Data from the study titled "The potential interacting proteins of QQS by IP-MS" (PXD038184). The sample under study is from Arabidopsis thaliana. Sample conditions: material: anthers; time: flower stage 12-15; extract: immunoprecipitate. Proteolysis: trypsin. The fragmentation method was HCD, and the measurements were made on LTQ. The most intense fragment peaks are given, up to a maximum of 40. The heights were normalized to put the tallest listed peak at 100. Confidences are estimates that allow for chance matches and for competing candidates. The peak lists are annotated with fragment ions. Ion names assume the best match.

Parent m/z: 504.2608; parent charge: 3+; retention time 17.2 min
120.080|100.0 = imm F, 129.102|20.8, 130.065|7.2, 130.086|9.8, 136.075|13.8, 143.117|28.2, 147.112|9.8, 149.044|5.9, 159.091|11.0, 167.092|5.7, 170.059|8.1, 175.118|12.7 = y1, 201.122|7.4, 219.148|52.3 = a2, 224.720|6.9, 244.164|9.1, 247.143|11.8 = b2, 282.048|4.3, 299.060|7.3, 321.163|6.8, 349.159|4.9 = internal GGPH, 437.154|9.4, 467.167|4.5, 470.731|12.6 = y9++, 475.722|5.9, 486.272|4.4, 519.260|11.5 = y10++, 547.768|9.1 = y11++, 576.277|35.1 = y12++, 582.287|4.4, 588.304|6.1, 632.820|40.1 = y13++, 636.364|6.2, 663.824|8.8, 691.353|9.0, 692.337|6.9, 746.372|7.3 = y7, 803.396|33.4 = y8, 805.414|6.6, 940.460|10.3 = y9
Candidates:
  FVIGGPHGD[Carbamidomethyl]AGLTGR, fair